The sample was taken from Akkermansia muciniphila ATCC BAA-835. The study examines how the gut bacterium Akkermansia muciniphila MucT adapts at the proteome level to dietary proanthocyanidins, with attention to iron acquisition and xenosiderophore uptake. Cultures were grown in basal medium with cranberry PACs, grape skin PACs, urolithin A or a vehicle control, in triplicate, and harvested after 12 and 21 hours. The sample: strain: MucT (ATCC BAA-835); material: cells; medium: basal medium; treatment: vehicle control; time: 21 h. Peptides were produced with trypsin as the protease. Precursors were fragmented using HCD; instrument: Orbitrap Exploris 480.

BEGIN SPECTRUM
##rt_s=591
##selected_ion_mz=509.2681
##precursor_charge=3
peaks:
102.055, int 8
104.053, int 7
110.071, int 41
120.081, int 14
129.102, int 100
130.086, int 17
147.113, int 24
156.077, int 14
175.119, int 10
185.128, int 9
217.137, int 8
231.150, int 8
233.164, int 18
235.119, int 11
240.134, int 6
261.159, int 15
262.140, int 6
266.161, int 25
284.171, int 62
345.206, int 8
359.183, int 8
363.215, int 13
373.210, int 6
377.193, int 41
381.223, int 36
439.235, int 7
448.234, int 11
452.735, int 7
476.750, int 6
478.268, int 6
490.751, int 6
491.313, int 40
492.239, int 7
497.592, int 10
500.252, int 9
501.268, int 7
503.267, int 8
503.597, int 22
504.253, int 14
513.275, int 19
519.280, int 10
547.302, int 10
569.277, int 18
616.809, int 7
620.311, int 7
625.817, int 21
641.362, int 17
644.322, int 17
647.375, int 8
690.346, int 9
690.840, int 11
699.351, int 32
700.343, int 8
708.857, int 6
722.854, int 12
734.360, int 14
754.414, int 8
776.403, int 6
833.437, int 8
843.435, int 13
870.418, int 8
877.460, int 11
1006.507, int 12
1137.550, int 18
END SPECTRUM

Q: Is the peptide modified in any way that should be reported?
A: No reportable modification.

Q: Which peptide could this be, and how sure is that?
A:
- KFLMETEKEKDK, near certain

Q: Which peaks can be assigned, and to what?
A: imm(E) 102.055; imm(M) 104.053; imm(F) 120.081; y_1-H2O 129.102; y_1-NH3 130.086; y_1 147.113; y_2 262.140; y_3-NH3 373.210; y_7++ 439.235; y_4-H2O 501.268; p-H2O+++ 503.267; p-NH3+++ 503.597; y_4 519.280; y_9++ 569.277; y_10-H2O++ 616.809; y_10++ 625.817; y_5 647.375; b_11++ 690.346; y_11-NH3++ 690.840; y_11++ 699.351; y_7 877.460; y_8 1006.507; y_9 1137.550

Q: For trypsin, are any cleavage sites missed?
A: It contains 3, located after K1, K8 and K10.

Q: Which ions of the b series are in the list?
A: b11.

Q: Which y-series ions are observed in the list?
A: y1, y2, y4, y5, y7, y8, y9, y10 and y11.

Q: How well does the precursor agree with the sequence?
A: The deviation from the calculated m/z of 509.2692 is -2.2 ppm.